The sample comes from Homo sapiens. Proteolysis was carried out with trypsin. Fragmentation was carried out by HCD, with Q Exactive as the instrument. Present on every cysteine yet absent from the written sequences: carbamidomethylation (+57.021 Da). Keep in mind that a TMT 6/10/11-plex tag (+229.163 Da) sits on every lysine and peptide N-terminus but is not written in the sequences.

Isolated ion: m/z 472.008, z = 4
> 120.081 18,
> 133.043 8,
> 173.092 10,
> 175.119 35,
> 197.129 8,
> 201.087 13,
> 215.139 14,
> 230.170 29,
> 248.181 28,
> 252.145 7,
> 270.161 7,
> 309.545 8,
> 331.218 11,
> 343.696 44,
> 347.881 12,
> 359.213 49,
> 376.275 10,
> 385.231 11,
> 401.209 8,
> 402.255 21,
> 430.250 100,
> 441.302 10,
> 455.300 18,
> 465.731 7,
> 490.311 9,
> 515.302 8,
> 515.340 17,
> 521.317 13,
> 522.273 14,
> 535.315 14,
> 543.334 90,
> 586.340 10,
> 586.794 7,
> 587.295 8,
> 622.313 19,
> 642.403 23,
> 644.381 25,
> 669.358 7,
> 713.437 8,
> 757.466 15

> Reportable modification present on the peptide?
No, none.

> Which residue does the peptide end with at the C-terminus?
R, arginine.

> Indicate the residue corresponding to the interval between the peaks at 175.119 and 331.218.
Subtraction gives 156.099, which matches the residue mass of arginine (R) (156.101).

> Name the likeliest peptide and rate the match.
EAIVAEIEDFHARR (99%)

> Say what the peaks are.
175.119,y1
331.218,y2
402.255,y3
270.161,y4^2
343.696,y5^2
401.209,y6^2
465.731,y7^2
522.273,y8^2
586.794,y9^2
622.313,y10^2
359.213,b1
430.250,b2
543.334,b3
642.403,b4
713.437,b5
385.231,y3-NH3
669.358,y5-NH3
515.340,a3
173.092,int(AE-CO)
201.087,int(AE)
120.081,imm F
230.170,tag ion
587.295,y9^2 isotope

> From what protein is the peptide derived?
Mitogen-activated protein kinase 7 (MAPK7, Q13164), residues 379 to 392.

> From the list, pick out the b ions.
b1, b2, b3, b4 and b5.